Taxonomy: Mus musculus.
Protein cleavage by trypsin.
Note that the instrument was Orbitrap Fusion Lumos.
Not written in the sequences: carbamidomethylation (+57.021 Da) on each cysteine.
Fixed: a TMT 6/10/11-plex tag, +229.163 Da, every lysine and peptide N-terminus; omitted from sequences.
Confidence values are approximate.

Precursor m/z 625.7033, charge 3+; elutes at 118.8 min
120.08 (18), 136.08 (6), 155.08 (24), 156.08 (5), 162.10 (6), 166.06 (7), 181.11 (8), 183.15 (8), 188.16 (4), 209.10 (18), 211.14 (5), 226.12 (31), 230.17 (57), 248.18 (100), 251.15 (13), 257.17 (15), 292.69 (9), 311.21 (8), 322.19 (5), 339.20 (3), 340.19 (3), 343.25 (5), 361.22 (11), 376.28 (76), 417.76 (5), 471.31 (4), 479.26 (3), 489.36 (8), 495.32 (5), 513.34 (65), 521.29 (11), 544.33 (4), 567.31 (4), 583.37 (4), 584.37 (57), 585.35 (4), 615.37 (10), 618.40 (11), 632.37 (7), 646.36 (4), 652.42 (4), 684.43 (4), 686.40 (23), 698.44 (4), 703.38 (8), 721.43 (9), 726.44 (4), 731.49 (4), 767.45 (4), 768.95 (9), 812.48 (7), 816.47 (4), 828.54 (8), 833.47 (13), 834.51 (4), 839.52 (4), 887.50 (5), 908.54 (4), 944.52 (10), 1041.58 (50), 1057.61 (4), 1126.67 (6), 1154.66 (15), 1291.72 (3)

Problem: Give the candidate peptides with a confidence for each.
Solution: PGALSALSDLHAHK - 99%

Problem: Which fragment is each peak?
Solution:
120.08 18 ?
136.08 6 ?
155.08 24 ?
156.08 5 ?
162.10 6 ?
166.06 7 ?
181.11 8 ?
183.15 8 ?
188.16 4 ?
209.10 18 ?
211.14 5 ?
226.12 31 ?
230.17 57 cleaved tag
248.18 100 ?
251.15 13 ?
257.17 15 y2^2+
292.69 9 y3^2+
311.21 8 ?
322.19 5 internal LHA
339.20 3 ?
340.19 3 ?
343.25 5 ?
361.22 11 y4^2+
376.28 76 y1
417.76 5 y5^2+
471.31 4 ?
479.26 3 ?
489.36 8 ?
495.32 5 y2-H2O
513.34 65 y2
521.29 11 ?
544.33 4 ?
567.31 4 ?
583.37 4 ?
584.37 57 y3
585.35 4 ?
615.37 10 ?
618.40 11 ?
632.37 7 ?
646.36 4 b11^2+
652.42 4 ?
684.43 4 ?
686.40 23 ?
698.44 4 a6
703.38 8 ?
721.43 9 y4
726.44 4 b6
731.49 4 ?
767.45 4 ?
768.95 9 ?
812.48 7 ?
816.47 4 ?
828.54 8 ?
833.47 13 ?
834.51 4 y5
839.52 4 b7
887.50 5 ?
908.54 4 b8-H2O
944.52 10 ?
1041.58 50 b9
1057.61 4 ?
1126.67 6 a10
1154.66 15 b10
1291.72 3 b11

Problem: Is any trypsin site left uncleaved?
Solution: It has none.

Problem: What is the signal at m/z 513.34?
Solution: The ion y2 accounts for m/z 513.34: the last 2 residues (HK), charge 1+.

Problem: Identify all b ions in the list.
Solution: b6, b7, b9, b10 and b11.